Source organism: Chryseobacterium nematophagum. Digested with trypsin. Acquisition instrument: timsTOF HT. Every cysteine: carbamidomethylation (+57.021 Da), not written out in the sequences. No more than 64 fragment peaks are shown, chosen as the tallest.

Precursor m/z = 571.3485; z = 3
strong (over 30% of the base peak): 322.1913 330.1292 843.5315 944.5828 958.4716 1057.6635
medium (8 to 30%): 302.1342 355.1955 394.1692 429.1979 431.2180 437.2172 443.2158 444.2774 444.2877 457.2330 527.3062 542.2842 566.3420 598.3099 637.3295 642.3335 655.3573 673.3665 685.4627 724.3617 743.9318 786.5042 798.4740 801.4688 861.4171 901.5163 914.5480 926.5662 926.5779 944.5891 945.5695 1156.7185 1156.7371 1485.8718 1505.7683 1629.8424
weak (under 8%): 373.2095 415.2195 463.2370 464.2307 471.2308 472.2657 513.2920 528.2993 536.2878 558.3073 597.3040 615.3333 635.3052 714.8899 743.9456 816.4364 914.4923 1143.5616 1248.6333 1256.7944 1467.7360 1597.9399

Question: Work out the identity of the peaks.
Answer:
* 444.2774 = y4
* 685.4627 = y6 +IK
* 786.5042 = y7 +T
* 843.5315 = y8 +G
* 944.5828 = y9 +T
* 1057.6635 = y10 +I
* 1156.7371 = y11 +V
* 1485.8718 = y14 +DDV
* 457.2330 = b4
* 655.3573 = b6 +VV
* 926.5662 = y9-H2O
* 330.1292 = internal-DDV
* 373.2095 = internal-ITGT
* 429.1979 = internal-DDVV
* 443.2158 = internal-IDDV

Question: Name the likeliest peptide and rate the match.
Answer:
1. LIDDVVITGTIKPISK, probability 99%

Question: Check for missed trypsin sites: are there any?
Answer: None present.

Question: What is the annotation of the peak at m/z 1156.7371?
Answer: m/z 1156.7371 = y11; the last 11 residues (VITGTIKPISK), charge 1+.